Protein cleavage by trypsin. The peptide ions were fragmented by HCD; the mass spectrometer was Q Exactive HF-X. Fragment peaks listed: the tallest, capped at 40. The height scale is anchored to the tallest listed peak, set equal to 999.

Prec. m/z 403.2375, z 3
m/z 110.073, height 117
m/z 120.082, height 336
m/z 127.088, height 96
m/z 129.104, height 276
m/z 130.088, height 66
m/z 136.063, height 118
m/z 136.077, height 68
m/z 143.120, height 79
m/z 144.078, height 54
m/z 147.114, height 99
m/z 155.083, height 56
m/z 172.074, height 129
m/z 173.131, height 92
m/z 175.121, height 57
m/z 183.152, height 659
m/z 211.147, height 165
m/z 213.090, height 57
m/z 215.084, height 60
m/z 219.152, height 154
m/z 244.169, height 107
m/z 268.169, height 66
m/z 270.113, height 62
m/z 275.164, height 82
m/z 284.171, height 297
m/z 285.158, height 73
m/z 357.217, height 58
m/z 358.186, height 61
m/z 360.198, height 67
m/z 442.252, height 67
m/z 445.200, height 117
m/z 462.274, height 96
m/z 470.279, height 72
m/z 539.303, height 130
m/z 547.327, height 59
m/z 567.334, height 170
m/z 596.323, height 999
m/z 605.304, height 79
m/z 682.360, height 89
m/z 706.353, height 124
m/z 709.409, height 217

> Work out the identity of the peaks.
284.171 y2; 129.104 y1-H2O; 567.334 y5; 172.074 b2; 110.073 immonium H; 147.114 y1; 462.274 y8++; 682.360 y6; 275.164 y5-H2O++; 285.158 b3; 470.279 y4; 130.088 y1-NH3; 547.327 y10++; 357.217 internal IKD; 144.078 a2

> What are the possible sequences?
1) NGIIKDPSVHK	99%